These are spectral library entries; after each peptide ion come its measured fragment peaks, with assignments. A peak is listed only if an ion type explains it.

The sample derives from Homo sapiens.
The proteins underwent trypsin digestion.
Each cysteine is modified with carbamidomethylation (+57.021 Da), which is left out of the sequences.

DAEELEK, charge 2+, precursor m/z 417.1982
147.114 26 y1
159.077 100 a2
169.062 3 b2-H2O
173.093 5 int. AE-CO
183.077 2 int. AE-H2O
187.073 33 b2
201.089 5 int. AE
215.140 4 int. EL-CO
225.125 2 int. EL-H2O
241.083 3 int. EE-H2O
243.135 7 int. EL
258.146 17 y2-H2O
259.095 8 int. EE
276.157 19 y2
316.116 3 b3
330.134 1 int. AEE
354.169 5 int. EEL-H2O
372.180 5 int. EEL
389.245 30 y3
445.163 2 b4
500.276 15 y4-H2O
518.287 45 y4
629.317 31 y5-H2O
647.328 81 y5
718.367 10 y6
ID confidence: near certain

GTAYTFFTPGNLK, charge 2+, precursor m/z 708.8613
141.067 13 b2-H2O
147.113 33 y1
212.104 47 b3-H2O
230.115 16 b3
431.261 5 y4
528.316 100 y5
623.282 6 b6-H2O
629.362 40 y6
776.431 56 y7
923.504 76 y8
1024.551 58 y9
ID confidence: near certain

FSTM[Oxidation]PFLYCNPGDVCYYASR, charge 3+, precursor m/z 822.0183
155.083 1 int. PG
175.120 2 y1
212.105 2 int. NP
245.129 3 y2-NH3
249.092 2 int. TM[Oxidation]
262.151 3 y2
270.110 8 int. PGD
275.083 4 int. CN
296.108 2 int. YC-CO
318.147 5 b3-H2O
324.103 5 int. YC
333.190 5 y3
336.157 2 b3
358.215 4 int. PFL
369.178 2 int. PGDV
384.154 1 int. NPGD
438.143 2 int. YCN
465.183 5 b4-H2O
483.193 6 b4
496.254 10 y4
521.278 2 int. PFLY
580.244 1 b5
659.319 14 y5
663.318 1 b6-CH4SO
681.305 2 int. PFLYC
709.308 2 b6-H2O
727.319 4 b6
795.357 4 int. PFLYCN
819.350 31 y6
840.400 11 b7
918.420 17 y7
985.446 2 b8-H2O
1003.466 5 b8
1033.446 13 y8
1090.465 19 y9
1163.500 2 b9
1169.502 4 y10-H2O
1187.520 100 y10
1213.533 2 b10-CH4SO
1277.529 2 b10
1301.567 12 y11
1461.598 3 y12
1964.851 5 y16-NH3
1981.855 2 y16
ID confidence: near certain